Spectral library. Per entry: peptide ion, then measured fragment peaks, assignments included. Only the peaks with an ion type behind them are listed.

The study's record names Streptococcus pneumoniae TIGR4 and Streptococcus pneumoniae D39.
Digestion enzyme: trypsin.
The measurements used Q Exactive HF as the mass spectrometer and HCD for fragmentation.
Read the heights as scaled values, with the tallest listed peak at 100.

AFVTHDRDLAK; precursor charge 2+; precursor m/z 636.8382
120.081   38 imm. F
130.087   31 y1-NH3
147.113   34 y1
191.118   100 a2
218.153   36 y2
219.113   88 b2
471.726   31 b8^2
602.367   29 y5
854.447   44 y7
955.482   33 y8
Confidence: firm, 99%

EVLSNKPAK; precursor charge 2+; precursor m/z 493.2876
72.081   10 imm. V
84.081   13 imm. K-NH3
86.097   63 imm. L/I
87.056   5 imm. N
102.055   8 a1
129.103   32 y1-H2O
130.085   12 y1-NH3
147.113   17 y1
169.096   5 internal PA
201.123   100 a2
211.106   10 b2-H2O
218.150   9 y2
229.118   21 b2
243.144   11 internal NK
315.204   51 y3
322.685   5 y6^2
330.176   5 internal SNK
379.231   13 y7^2
411.231   4 internal NKPA
484.281   6 precursor-H2O^2
557.333   11 y5
644.371   21 y6
757.447   21 y7
Confidence: firm, 99%

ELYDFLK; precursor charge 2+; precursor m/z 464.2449
84.045   11 imm. E-H2O
84.081   12 imm. K-NH3
86.097   33 imm. L/I
102.055   6 a1
120.081   26 imm. F
129.102   16 y1-H2O
130.087   16 y1-NH3
136.076   100 imm. Y
147.113   34 y1
215.139   31 a2
225.122   5 b2-H2O
242.188   3 y2-H2O
251.101   4 internal YD-CO
260.196   23 y2
279.097   29 internal YD
407.266   18 y3
503.213   3 b4-H2O
522.292   22 y4
685.355   9 y5
Confidence: firm, 98%

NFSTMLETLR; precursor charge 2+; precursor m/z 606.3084
86.097   32 imm. L/I
120.080   62 imm. F
234.124   100 a2
245.094   19 b2-NH3
262.117   28 b2
389.248   16 y3
518.292   23 y4
631.380   39 y5
762.413   35 y6
863.464   35 y7
950.486   59 y8
Confidence: firm, 99%